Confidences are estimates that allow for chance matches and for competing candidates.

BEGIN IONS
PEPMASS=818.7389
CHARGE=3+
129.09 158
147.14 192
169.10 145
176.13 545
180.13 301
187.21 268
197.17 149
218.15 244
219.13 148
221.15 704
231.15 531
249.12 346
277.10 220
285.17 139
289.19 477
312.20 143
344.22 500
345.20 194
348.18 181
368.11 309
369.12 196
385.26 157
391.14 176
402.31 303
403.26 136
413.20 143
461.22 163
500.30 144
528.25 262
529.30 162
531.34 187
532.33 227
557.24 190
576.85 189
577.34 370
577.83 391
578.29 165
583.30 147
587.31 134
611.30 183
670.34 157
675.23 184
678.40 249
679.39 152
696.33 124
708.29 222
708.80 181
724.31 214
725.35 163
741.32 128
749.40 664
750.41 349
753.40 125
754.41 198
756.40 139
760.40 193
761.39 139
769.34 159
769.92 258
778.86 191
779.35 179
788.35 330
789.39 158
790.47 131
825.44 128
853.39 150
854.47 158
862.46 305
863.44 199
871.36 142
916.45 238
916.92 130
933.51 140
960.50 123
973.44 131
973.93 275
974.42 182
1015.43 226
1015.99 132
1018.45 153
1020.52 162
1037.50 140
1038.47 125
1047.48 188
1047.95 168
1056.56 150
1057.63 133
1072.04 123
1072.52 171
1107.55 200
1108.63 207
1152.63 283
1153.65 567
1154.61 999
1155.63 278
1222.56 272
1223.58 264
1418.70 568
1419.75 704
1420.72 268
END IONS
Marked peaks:
y1 +K: 147.14
y2 +A: 218.15
y3 +A: 289.19
y4 +I: 402.31
y5 +E: 531.34
y6 +F: 678.40
y7 +A: 749.40
y8 +I: 862.46
y9 +A: 933.51
y10 +S: 1020.52
y11 +S: 1107.55
y12 +D: 1222.56
y14 +PV: 1418.70
y15 2+ +H: 778.86
y19 2+: 973.93
y20 2+ +M(ox): 1047.48
b2 +FT: 249.12
b16 2+: 853.39
y1-H2O: 129.09
y4-NH3: 385.26
b2-H2O: 231.15
b3-H2O: 344.22
b13-H2O 2+: 708.80
a2: 221.15
a7: 724.31
a8: 871.36
y9-NH3 or y18 2+: 916.45
y7 isotope: 750.41
y8 isotope: 863.44
y12 isotope: 1223.58
First choice: FTLM(ox)DGAFHPVDSSAIAFEIAAK
Chance of being right: 0.99
Monoisotopic mass: 2453.1937 Da
Precursor mass error: +0.5 ppm
Share of listed intensity explained: 37%
Cleavages seen: 17 of 22
Protein: Elongation factor G 2 (fusA2, Q10W80)
Protein's organism: Trichodesmium erythraeum

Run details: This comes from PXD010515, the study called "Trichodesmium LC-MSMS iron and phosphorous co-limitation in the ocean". The material is from Trichodesmium erythraeum IMS101. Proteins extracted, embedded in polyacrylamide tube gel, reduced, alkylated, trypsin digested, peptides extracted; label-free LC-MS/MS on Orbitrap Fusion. Experimental condition: strain: IMS101. The proteins underwent trypsin digestion. The measurements were made on Orbitrap Fusion. MS2 resolution: low (0.5 m/z tolerance).